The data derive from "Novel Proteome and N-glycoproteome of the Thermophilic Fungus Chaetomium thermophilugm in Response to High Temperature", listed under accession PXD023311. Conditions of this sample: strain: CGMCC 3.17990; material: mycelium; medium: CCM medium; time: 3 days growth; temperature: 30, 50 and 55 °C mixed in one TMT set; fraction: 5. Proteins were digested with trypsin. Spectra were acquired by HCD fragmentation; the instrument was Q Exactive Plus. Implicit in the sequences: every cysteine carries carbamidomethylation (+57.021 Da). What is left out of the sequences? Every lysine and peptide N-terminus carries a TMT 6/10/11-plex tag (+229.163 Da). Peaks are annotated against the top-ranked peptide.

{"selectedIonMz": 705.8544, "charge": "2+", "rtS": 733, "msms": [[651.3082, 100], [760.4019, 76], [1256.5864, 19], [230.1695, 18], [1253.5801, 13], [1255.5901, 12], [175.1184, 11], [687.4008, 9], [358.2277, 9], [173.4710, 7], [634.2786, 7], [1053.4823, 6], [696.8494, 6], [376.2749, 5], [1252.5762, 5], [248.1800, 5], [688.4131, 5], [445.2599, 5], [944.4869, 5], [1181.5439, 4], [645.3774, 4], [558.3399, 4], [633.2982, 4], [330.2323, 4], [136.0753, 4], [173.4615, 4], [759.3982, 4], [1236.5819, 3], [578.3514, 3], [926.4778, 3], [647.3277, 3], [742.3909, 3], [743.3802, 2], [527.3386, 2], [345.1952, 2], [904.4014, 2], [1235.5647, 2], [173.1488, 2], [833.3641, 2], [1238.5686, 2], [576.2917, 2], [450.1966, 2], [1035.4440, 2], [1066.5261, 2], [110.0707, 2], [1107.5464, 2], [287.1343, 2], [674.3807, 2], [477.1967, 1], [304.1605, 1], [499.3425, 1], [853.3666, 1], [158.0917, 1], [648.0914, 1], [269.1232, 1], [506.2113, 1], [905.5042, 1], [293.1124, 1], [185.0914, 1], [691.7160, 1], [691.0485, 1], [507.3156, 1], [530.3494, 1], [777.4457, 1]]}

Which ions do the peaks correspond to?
[(651.3082, "y5"), (760.4019, "b5"), (230.1695, "cleaved tag"), (175.1184, "y1"), (358.2277, "b1"), (634.2786, "y5-NH3"), (1053.4823, "y9"), (696.8494, "parent-H2O 2+"), (445.2599, "b2"), (944.4869, "b7"), (645.3774, "b4"), (558.3399, "b3"), (633.2982, "y5-H2O"), (330.2323, "a1"), (136.0753, "imm(Y)"), (1236.5819, "b9"), (926.4778, "b7-H2O"), (742.3909, "b5-H2O"), (743.3802, "b5-NH3"), (450.1966, "y3-NH3"), (1107.5464, "b8"), (287.1343, "y2-NH3"), (477.1967, "internal PSYE"), (304.1605, "y2"), (853.3666, "y7"), (158.0917, "y1-NH3"), (293.1124, "internal YE"), (185.0914, "internal PS"), (530.3494, "a3")]

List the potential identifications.
  QSLSDPSYER (firm)